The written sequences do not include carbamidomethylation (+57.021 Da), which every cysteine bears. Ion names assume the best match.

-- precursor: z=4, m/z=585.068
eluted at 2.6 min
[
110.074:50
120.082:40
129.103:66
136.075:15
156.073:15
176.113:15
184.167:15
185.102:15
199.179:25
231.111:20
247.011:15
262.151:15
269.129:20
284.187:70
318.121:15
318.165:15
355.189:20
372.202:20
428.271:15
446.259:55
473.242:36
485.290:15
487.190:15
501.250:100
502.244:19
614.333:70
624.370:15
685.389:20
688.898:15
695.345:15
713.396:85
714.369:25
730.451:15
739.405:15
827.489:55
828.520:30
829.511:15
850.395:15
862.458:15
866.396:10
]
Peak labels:
mz,ion
446.259,y4
730.451,y7
827.489,y8
624.370,y11 2+
739.405,y13 2+
862.458,y15 2+
372.202,b3
501.250,b4
614.333,b5
713.396,b6
129.103,y1-H2O
120.082,imm F
136.075,imm Y
Rank 1: SRQELVFTEEYKPVGKPTTK - 90%
PTMs: none | Elemental formula: C105H169N27O33 | Monoisotopic mass: 2336.2376 Da | Cleavages seen: 9 of 19 | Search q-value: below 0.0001

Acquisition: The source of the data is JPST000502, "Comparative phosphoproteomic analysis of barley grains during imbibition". Sample conditions: organism: Hordeum vulgare; strain: Golden Promise; material: embryo; extract: phosphopeptide enrichment (HAMMOC, titania). Cleavage enzyme: trypsin. For these measurements the instrument was TripleTOF 5600.